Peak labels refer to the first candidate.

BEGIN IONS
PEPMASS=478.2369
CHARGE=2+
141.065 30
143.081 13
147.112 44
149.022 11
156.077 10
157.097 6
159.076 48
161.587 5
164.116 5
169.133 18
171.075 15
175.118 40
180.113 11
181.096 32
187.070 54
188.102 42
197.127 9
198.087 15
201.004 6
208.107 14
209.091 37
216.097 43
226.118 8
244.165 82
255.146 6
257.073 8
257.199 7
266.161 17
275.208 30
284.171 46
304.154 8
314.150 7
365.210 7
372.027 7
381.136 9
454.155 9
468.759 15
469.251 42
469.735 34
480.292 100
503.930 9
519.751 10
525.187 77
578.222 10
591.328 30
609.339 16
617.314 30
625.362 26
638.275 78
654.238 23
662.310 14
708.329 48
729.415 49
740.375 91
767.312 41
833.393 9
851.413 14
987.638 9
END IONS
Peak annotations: 147.112 y1+, 284.171 y2+, 480.292 y4+, 609.339 y5+, 740.375 y6+, 216.097 b2+, 266.161 y2-H2O+, 591.328 y5-H2O+, 198.087 b2-H2O+, 188.102 a2+
Assignment: NTMEPVHK - confident
Monoisotopic mass: 954.4593 Da | Intensity explained: 29% | Order not shown by the fragments: N1-T2, P5-V6

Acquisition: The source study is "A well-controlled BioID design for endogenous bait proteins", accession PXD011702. Sample species: Homo sapiens. Sample details: strain: HCT116; material: cells; treatment: doxorubicin and biotin; dose: doxorubicin 1 µM; biotin 50 µM; time: 24 h; medium: McCoy's 5A with dialyzed FBS; extract: streptavidin enrichment of biotinylated proteins. Proteins were proteolysed with trypsin. Tandem mass spectra were obtained on Q Exactive. Fragment m/z values are singly charged equivalents where a charge could be assigned, and as recorded otherwise.